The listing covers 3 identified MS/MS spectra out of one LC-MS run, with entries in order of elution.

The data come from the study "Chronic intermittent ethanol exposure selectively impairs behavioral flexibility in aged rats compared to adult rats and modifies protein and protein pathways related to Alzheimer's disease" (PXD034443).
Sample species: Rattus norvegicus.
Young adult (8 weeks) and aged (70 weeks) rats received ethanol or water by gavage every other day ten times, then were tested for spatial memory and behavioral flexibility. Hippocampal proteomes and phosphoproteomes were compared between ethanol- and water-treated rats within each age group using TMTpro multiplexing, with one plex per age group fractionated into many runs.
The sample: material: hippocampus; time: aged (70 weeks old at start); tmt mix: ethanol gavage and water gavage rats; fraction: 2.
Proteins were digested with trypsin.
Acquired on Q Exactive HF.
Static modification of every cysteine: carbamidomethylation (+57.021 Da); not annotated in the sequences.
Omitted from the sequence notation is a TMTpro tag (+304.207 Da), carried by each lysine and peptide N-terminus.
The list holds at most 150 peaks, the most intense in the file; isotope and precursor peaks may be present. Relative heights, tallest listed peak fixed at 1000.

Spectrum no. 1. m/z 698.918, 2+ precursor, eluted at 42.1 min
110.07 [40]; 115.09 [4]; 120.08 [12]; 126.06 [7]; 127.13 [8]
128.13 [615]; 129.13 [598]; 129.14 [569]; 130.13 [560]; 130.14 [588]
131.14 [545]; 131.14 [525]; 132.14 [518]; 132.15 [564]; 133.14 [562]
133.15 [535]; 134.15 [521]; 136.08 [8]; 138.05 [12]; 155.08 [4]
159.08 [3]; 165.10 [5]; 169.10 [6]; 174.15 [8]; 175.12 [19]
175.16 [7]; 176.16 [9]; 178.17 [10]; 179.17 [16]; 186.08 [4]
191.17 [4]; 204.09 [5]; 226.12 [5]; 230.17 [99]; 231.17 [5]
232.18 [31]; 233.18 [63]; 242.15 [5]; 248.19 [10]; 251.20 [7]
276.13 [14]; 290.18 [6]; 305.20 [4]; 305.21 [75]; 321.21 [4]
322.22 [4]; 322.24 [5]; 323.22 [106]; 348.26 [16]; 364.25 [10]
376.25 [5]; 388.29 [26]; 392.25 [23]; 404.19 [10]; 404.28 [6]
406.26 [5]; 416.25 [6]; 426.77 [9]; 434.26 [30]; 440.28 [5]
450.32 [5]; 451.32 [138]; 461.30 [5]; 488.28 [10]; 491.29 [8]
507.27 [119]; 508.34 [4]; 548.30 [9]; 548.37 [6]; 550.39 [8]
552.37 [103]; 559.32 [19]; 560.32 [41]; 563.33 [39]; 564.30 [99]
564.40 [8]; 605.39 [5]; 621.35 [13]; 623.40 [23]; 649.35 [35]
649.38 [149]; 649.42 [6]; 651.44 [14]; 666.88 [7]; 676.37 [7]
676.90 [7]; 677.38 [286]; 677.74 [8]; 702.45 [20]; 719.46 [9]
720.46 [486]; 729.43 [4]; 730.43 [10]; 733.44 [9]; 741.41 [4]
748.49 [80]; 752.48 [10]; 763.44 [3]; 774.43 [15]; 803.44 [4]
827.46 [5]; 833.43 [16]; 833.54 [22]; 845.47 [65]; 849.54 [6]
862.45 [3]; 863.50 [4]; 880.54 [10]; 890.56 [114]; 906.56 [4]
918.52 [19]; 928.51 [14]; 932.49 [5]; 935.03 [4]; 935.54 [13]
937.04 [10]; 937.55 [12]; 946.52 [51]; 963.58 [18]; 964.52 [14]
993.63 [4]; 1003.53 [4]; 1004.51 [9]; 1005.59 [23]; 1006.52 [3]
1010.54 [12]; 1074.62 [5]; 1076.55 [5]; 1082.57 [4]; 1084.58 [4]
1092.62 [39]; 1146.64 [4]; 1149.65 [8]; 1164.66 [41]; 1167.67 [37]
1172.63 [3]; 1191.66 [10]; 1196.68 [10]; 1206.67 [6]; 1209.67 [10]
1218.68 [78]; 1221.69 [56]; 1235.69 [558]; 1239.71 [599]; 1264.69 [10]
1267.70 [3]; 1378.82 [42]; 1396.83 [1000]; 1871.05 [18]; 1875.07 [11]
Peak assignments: y1 at 451.32, y2 at 564.40, y3 at 651.44, y4 at 748.49, y5 at 849.54, y6 at 906.56, y7 at 963.58, b1 at 434.26, b3 at 548.30, b4 at 649.35, b6 at 833.43, b7 at 946.52, b7-H2O at 928.51, a1 at 406.26, a4 at 621.35, a7 at 918.52, p at 1396.83, tag ion at 305.21, reporter at 127.13, reporter at 128.13, reporter at 129.13, reporter at 129.14, reporter at 130.13, reporter at 130.14, reporter at 131.14, reporter at 131.14, reporter at 132.14, reporter at 132.15, reporter at 133.14, reporter at 133.15, reporter at 134.15
Putative IDs: {"EGGTPSLK": "90%"}

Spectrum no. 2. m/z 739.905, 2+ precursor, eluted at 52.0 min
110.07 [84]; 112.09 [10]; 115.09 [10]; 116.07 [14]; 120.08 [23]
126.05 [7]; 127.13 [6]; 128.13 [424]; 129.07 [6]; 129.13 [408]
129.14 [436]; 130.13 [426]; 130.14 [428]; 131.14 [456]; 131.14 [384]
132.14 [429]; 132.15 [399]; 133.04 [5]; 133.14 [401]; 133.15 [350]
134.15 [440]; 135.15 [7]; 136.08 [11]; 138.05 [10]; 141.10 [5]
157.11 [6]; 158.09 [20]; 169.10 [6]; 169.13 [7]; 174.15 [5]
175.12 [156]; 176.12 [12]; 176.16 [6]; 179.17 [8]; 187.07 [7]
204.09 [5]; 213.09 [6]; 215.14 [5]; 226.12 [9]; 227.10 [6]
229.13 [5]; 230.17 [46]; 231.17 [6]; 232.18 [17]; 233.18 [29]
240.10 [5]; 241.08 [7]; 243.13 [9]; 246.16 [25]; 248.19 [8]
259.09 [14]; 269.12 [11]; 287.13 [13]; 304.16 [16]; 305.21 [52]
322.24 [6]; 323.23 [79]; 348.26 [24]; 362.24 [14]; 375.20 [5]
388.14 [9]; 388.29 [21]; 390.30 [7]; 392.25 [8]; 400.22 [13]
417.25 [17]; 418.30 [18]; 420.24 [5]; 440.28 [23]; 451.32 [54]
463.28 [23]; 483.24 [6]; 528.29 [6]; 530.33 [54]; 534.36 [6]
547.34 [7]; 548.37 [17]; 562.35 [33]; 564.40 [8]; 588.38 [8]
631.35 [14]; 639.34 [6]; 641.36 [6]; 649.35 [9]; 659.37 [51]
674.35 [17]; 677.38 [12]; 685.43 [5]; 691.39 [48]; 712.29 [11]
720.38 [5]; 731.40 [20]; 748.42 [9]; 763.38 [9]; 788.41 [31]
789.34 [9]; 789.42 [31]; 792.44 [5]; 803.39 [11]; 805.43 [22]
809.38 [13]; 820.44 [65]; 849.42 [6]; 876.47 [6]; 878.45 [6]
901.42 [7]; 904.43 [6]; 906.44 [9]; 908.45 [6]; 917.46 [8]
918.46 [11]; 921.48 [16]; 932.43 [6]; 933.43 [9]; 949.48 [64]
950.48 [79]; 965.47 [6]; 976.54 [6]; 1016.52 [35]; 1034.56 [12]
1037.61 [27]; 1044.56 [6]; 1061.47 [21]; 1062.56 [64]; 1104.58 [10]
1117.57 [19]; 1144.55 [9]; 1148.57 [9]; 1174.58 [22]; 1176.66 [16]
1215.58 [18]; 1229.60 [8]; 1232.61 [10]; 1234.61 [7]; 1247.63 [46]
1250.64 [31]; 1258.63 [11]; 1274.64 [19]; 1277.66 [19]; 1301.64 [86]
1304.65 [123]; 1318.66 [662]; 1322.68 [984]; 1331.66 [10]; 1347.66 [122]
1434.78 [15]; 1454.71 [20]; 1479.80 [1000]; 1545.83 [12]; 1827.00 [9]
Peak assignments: y1 at 175.12, y2 at 304.16, y3 at 417.25, y4 at 530.33, y5 at 659.37, y6 at 788.41, y7 at 917.46, y8 at 1016.52, y9 at 1117.57, b1 at 362.24, b2 at 463.28, b3 at 562.35, b4 at 691.39, b5 at 820.44, b6 at 949.48, b7 at 1062.56, y1-H2O at 157.11, y1-NH3 at 158.09, y2-NH3 at 287.13, y3-NH3 at 400.22, y5-H2O at 641.36, b7-H2O at 1044.56, a3 at 534.36, a5 at 792.44, a6 at 921.48, a7 at 1034.56, p-NH3 2+ at 731.40, imm. R-NH3 at 112.09, tag ion at 305.21, reporter at 127.13, reporter at 128.13, reporter at 129.13, reporter at 129.14, reporter at 130.13, reporter at 130.14, reporter at 131.14, reporter at 131.14, reporter at 132.14, reporter at 132.15, reporter at 133.14, reporter at 133.15, reporter at 134.15, reporter at 135.15, y1 13C at 176.12, y6 13C at 789.42
Putative IDs: {"GTVEEEIIER": "99%"}

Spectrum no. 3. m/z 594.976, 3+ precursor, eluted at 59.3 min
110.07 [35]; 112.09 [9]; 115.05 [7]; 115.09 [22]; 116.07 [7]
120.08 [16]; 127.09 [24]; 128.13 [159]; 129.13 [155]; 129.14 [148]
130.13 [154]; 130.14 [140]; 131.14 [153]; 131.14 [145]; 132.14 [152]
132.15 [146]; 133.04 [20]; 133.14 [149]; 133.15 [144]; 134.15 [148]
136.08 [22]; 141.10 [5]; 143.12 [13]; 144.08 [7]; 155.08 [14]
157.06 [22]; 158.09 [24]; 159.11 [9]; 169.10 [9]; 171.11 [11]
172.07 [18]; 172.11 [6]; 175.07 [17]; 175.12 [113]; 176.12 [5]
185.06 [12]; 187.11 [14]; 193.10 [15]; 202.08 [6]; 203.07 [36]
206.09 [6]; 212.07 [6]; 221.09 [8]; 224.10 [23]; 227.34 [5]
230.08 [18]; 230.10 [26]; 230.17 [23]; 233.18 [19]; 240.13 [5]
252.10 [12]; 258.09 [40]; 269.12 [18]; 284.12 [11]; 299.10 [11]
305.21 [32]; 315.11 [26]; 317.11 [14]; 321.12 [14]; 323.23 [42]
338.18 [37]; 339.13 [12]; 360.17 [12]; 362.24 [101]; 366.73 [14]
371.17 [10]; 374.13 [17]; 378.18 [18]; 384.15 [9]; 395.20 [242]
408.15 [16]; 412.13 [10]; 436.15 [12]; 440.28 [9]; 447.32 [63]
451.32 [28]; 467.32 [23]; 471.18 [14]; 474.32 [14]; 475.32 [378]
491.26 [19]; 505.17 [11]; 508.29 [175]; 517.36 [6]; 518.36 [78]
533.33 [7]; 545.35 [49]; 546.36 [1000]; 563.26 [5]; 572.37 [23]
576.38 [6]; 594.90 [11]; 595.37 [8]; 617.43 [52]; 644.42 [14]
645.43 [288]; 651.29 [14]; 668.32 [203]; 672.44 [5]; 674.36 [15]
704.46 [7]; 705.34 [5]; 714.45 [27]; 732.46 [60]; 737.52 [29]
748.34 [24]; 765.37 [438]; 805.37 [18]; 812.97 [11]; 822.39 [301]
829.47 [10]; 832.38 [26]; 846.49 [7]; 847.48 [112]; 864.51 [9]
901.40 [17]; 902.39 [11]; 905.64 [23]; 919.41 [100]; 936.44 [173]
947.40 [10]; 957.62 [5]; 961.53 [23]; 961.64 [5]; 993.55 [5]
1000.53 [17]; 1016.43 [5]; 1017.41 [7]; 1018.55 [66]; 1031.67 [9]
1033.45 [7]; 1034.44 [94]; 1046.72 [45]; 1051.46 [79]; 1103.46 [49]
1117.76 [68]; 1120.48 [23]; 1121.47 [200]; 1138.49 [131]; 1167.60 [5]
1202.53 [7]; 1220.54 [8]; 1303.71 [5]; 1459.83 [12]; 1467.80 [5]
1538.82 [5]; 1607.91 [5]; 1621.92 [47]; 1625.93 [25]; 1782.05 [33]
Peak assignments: y1 at 175.12, y2 at 338.18, y3 at 395.20, y4 at 508.29, y5 at 668.32, y6 at 765.37, y7 at 822.39, y8 at 936.44, y9 at 1051.46, y10 at 1138.49, b1 at 362.24, b2 at 475.32, b3 at 546.36, b4 at 645.43, b5 at 732.46, b6 at 847.48, b7 at 961.53, b8 at 1018.55, y1-NH3 at 158.09, y3-NH3 at 378.18, y4-NH3 at 491.26, y5-NH3 at 651.29, y6-NH3 at 748.34, y7-NH3 at 805.37, y8-NH3 at 919.41, y9-H2O at 1033.45, y9-NH3 at 1034.44, y10-H2O at 1120.48, y10-NH3 at 1121.47, y11-NH3 at 1220.54, b5-H2O at 714.45, b6-H2O at 829.47, b8-H2O at 1000.53, a2 at 447.32, a3 at 518.36, a4 at 617.43, a5 at 704.46, int. GP-CO at 127.09, int. AV-CO at 143.12, int. NG-CO at 144.08, int. GP at 155.08, int. VS-CO at 159.11, int. VS-H2O at 169.10, int. AV at 171.11, int. NG at 172.07, int. SD-CO at 175.07, int. SD-H2O at 185.06, int. VS at 187.11, int. GY-CO at 193.10, int. DN-CO at 202.08, int. SD at 203.07, int. GY at 221.09, int. DN at 230.08, int. PC-CO at 230.10, int. PC at 258.09, int. NGP at 269.12, int. SDN-H2O at 299.10, int. GPC at 315.11, int. SDN at 317.11, int. PCL at 371.17, int. SDNG at 374.13, int. DNGP at 384.15, imm. R-NH3 at 112.09, imm. C(cam) at 133.04, imm. Y at 136.08, tag ion at 305.21, reporter at 128.13, reporter at 129.13, reporter at 129.14, reporter at 130.13, reporter at 130.14, reporter at 131.14, reporter at 131.14, reporter at 132.14, reporter at 132.15, reporter at 133.14, reporter at 133.15, reporter at 134.15, y1 13C at 176.12
Putative IDs: {"GLAVSDNGPCLGYR": "99%"}